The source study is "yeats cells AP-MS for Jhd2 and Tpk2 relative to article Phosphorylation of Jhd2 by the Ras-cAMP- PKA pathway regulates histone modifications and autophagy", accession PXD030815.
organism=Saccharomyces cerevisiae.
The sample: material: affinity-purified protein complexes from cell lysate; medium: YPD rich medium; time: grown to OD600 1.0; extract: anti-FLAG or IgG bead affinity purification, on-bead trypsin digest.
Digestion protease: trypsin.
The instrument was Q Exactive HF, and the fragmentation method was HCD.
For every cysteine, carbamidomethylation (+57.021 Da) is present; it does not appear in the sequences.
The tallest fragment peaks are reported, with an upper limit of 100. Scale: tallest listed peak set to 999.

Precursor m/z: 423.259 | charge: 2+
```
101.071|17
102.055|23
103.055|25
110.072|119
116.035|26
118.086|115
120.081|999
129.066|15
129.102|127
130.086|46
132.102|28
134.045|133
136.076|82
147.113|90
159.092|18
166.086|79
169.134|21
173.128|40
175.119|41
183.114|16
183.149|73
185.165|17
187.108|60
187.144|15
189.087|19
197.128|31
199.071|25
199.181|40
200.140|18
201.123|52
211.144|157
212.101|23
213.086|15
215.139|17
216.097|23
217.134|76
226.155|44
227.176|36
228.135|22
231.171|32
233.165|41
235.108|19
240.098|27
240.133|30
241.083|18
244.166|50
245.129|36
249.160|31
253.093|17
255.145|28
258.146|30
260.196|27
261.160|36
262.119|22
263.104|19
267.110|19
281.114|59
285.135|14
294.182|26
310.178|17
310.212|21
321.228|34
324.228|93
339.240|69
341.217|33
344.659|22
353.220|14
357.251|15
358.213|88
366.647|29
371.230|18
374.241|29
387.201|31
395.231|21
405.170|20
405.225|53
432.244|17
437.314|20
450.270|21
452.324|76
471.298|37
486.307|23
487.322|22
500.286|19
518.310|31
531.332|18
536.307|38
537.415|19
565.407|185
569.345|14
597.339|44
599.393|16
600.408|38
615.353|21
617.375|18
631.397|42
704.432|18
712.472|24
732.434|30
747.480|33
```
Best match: KPILLFD
Confidence in the match: 0.95
PTMs: none | Share of listed intensity explained: 37% | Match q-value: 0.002 | Species: Saccharomyces cerevisiae | Measured neutral mass: 844.503 Da | Cleavage: one end was not made by the enzyme | Residues the ladder does not order: K1-P2
Labelled peaks:
mz,ion
120.081,Imm-F
565.407,b_5
134.045,y_1
324.228,internal-PIL
452.324,b_4
339.240,b_3
281.114,y_2
226.155,b_2
321.228,b_3-H2O
116.035,y_1-H2O
712.472,b_6
437.314,internal-PILL
263.104,y_2-H2O
537.415,a_5